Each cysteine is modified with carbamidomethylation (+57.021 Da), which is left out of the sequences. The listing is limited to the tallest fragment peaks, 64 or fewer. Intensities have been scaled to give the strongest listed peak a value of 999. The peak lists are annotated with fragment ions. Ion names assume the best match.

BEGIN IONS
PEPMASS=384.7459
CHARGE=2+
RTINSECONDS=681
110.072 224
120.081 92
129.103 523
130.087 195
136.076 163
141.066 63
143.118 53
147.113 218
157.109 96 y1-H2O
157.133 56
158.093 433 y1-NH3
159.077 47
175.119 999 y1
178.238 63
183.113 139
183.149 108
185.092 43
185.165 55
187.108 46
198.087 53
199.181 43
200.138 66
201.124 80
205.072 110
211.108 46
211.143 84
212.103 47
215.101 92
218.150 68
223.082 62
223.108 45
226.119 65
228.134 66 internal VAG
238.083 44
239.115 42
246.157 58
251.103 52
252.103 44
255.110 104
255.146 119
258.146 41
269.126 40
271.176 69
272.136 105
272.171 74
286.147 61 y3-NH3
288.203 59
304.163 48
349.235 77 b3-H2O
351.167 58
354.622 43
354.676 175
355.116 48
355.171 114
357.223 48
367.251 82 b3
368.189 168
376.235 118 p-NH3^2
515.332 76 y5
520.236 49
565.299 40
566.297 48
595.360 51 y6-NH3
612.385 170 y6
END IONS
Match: RPLVAGR
Confidence: 0.95
Close rivals: none found
Mods: none | Share of listed intensity explained: 32% | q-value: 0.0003 | Protein: ABC1 atypical kinase-like domain-containing protein (ubiB_4, A0A1J5NL26) | Precursor neutral mass: 767.477 Da | Residues whose order the peaks leave open: V4-G6

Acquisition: The biological source of the sample is Moorella thermoacetica ATCC 39073. Sample details: strain: ATCC 39073. Proteolysis: trypsin. Recorded with HCD fragmentation (instrument: Orbitrap Fusion Lumos).